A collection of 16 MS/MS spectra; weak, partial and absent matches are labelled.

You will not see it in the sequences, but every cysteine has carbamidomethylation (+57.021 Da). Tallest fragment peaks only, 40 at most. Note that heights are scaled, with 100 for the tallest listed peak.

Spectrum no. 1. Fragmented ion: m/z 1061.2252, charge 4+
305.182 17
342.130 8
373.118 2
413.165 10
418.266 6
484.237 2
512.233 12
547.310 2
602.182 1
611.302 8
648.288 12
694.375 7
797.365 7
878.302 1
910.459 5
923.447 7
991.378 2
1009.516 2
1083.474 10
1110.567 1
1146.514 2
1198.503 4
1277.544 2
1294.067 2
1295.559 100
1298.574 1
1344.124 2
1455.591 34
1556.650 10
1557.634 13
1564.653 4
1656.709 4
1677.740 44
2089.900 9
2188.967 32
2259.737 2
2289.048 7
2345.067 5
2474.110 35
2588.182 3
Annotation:
* 305.182 = y3+
* 418.266 = y4+
* 547.310 = y5+
* 694.375 = y6+
* 923.447 = y9+
* 1083.474 = y10+
* 1198.503 = y11+
* 1295.559 = y12+
* 648.288 = y12++
* 1455.591 = y13+
* 1556.650 = y14+
* 1564.653 = b13+
* 1677.740 = b14+
* 2089.900 = b18+
* 2188.967 = b19+
* 2345.067 = b21+
* 2474.110 = b22+
* 1277.544 = y12-H2O+
* 342.130 = internal PED
* 373.118 = internal CPD
* 413.165 = internal PEDA
* 512.233 = internal PEDAV
* 611.302 = internal PEDAVV
Top candidate: MKKECQECGADINIPEDAVVGEIVTCPDCGGDFEIASK (prob. 90%)
From protein: Putative lysine biosynthesis protein LysW (NVIE_016510, A0A060HH68)
Organism: Nitrososphaera viennensis
Order not fixed by the main ion series: M1-N13, P15-A18, V20-G21, I23-V24, G30-D32, A36-K38

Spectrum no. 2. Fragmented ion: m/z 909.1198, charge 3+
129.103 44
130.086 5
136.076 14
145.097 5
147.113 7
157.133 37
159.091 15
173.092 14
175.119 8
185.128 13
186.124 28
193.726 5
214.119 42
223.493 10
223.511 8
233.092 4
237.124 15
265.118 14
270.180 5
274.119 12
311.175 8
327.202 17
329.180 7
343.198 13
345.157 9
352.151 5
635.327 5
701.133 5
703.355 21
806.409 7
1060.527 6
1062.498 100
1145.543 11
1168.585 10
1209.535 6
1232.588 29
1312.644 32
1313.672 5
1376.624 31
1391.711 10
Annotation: no ion series assigned
Top candidate: no peptide assigned

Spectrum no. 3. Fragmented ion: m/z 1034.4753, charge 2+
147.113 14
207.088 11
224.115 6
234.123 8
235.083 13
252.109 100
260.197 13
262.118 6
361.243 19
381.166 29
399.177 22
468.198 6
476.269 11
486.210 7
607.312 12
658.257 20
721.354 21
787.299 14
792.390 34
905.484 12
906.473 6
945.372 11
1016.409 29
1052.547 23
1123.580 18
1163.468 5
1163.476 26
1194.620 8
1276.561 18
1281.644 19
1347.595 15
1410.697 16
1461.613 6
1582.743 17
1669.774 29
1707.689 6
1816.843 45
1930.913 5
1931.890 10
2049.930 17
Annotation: no ion series assigned
Top candidate: unidentified

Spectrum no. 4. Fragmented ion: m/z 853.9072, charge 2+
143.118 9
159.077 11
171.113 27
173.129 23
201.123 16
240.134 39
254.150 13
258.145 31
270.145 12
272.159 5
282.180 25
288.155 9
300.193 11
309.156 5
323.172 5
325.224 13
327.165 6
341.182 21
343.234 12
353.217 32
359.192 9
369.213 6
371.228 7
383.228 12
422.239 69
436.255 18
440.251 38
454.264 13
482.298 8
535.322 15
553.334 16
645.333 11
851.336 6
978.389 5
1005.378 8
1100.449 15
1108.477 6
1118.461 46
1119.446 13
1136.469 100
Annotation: no ion series assigned
Top candidate: no confident match

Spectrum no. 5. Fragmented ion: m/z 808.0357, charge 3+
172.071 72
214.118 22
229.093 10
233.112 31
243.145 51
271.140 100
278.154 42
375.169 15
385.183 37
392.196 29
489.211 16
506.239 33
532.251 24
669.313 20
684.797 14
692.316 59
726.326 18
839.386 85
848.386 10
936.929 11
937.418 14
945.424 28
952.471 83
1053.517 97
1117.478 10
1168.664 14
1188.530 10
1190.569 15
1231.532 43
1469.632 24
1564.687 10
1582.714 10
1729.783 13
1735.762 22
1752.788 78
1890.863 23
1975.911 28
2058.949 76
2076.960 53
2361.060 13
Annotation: no ion series assigned
Top candidate: unassigned

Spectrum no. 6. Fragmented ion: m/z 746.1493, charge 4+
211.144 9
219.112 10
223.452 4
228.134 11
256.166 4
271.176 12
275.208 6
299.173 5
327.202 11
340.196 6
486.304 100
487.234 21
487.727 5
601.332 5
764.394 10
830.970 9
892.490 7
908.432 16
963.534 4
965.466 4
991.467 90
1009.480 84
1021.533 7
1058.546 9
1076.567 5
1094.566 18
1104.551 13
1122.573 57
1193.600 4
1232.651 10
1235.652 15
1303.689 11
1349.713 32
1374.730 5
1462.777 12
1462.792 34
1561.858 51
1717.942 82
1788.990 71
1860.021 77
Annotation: no ion series assigned
Top candidate: unknown

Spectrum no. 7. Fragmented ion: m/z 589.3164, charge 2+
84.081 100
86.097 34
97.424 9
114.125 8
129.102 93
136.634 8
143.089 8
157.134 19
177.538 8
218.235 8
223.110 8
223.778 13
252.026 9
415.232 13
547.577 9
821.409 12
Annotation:
* 821.409 = y8+
* 129.102 = y1-H2O+
* 84.081 = immonium K-NH3
* 86.097 = immonium L/I
Top candidate: KDLMGTQLSGK (prob. 60%)

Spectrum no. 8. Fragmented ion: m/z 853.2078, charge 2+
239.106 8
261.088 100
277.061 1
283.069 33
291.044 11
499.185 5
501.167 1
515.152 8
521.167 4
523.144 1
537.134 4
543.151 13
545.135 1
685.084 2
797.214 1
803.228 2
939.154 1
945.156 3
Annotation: no ion series assigned
Top candidate: not identified

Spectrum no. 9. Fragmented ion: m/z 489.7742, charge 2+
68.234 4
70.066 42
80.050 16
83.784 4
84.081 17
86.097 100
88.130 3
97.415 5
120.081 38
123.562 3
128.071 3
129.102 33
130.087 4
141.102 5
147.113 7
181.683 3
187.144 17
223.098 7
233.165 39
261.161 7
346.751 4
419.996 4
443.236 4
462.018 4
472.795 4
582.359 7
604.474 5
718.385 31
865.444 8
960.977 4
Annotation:
* 147.113 = y1+
* 718.385 = y6+
* 865.444 = y7+
* 261.161 = b2+
* 129.102 = y1-H2O+
* 130.087 = y1-NH3+
* 233.165 = a2+
* 84.081 = immonium K-NH3
* 86.097 = immonium L/I
* 120.081 = immonium F
Top candidate: LFGWKAEK (prob. 45%)

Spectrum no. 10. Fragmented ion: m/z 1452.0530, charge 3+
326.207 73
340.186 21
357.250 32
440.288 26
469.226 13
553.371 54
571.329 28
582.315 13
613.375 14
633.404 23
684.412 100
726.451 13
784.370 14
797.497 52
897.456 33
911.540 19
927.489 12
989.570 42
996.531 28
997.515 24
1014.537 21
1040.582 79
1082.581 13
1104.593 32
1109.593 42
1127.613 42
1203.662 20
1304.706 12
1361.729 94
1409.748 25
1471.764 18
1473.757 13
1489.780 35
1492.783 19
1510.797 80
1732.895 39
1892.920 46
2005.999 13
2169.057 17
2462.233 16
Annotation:
* 357.250 = y3+
* 633.404 = y5+
* 989.570 = y9+
* 1104.593 = y10+
* 1203.662 = y11+
* 1304.706 = y12+
* 1361.729 = y13+
* 1489.780 = y14+
* 1732.895 = y16+
* 1892.920 = y17+
* 2005.999 = y18+
* 2169.057 = y19+
* 784.370 = b7+
* 897.456 = b8+
* 996.531 = b9+
* 1409.748 = b13+
* 1510.797 = b14+
* 2462.233 = b22+
* 1471.764 = y14-H2O+
* 1492.783 = b14-H2O+
* 340.186 = internal PLE
* 469.226 = internal PLEE
* 582.315 = internal PLEEL
Top candidate: DLSPLEELVGEKVTPENTSFYICGWQGTVDGALDYLIPK (prob. 90%)
From protein: Putative FAD/NAD(P)-binding oxidoreductase (NVIE_007970, A0A060HP89)
Organism: Nitrososphaera viennensis
Order not fixed by the main ion series: D1-E7, G10-V13, P15-F20, G24-W25, G31-D34, Y35-L36, I37-K39

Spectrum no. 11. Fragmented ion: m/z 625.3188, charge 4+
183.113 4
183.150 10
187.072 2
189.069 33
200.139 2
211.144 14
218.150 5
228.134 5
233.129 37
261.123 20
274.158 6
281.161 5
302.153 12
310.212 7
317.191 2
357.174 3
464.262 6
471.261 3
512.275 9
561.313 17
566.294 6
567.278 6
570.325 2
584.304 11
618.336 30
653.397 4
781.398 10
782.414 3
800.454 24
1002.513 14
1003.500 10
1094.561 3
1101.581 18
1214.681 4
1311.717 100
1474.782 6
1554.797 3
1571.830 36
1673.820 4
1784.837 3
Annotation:
* 317.191 = y3+
* 464.262 = y4+
* 561.313 = y5+
* 281.161 = y5++
* 618.336 = y6+
* 781.398 = y7+
* 1554.797 = b15+
Top candidate: IDKDSLGEVKVPSDAYYGPFAAR (prob. 90%)
From protein: Putative fumarate hydratase (fumC, A0A060HQS5)
Organism: Nitrososphaera viennensis
Order not fixed by the main ion series: I1-A15, A21-R23

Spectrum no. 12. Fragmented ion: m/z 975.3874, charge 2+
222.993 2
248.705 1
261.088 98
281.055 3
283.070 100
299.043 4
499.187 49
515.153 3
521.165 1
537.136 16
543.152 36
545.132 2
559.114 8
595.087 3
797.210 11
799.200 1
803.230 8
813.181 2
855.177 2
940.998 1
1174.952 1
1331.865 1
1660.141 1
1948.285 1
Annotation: no ion series assigned
Top candidate: unassigned

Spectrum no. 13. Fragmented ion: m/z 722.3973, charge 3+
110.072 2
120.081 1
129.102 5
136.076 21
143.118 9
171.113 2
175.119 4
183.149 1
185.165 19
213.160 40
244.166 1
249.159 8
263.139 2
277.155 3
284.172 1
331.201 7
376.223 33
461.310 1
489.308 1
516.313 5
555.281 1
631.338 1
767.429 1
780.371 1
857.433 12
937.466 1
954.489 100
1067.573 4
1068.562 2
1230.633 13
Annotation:
* 284.172 = y2+
* 171.113 = b2+
* 129.102 = y1-H2O+
* 143.118 = a2+
* 110.072 = immonium H
* 120.081 = immonium F
Top candidate: GISSFASVKDALNDIIIHHK (prob. 55%)

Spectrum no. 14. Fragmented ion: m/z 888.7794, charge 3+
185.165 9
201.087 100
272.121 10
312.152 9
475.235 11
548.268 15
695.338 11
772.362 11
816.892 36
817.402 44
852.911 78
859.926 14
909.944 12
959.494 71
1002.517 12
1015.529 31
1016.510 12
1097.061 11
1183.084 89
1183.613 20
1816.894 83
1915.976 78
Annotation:
* 695.338 = y7+
* 1002.517 = y10+
* 816.892 = y17++
* 1816.894 = y19+
* 1915.976 = y20+
* 201.087 = b2+
* 859.926 = b18++
Top candidate: AEVGDYIVLAGGSTGRDGIHGASFASR at M+1 (prob. 90%)
Order not fixed by the main ion series: A1-E2, V3-I7, L9-A10, G11-D17, I19-H20, G21-R27

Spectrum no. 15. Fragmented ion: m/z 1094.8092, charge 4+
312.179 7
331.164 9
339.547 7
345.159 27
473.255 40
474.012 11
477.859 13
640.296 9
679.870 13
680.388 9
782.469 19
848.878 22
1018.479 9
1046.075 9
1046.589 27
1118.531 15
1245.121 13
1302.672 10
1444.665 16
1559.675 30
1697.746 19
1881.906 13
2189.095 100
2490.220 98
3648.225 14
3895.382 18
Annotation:
* 312.179 = y2+
* 1118.531 = y9+
* 1444.665 = y11+
* 1559.675 = y12+
* 848.878 = y13++
* 1245.121 = y21++
* 345.159 = b4+
* 473.255 = b5+
* 782.469 = b8+
* 679.870 = b13++
* 331.164 = internal TTQ
Top candidate: VMGGKPLVYLDNAATTQKPLAVIDAIHDYYTNYNSNIHR (prob. 90%)
From protein: cysteine desulfurase (sufS, A0A060HFV0)
Organism: Nitrososphaera viennensis
Order not fixed by the main ion series: V1-G4, P6-V8, Y9-A13, A14-K18, P19-I26, T31-I37, H38-R39

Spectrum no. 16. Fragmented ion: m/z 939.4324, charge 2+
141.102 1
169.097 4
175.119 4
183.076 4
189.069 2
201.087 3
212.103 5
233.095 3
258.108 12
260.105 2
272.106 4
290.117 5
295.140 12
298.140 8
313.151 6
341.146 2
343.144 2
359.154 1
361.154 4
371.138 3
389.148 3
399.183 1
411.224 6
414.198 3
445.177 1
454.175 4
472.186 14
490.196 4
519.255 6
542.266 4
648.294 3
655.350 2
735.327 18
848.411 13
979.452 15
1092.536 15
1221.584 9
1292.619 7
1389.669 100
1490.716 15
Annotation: no ion series assigned
Top candidate: none found

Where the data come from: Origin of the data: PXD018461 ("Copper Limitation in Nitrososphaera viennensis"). Organism of origin: Nitrososphaera viennensis EN76. Enzymatic digestion was performed using trypsin. Instrument | Q Exactive Plus. Fragments with a clear isotope pattern were recalculated as singly charged ions.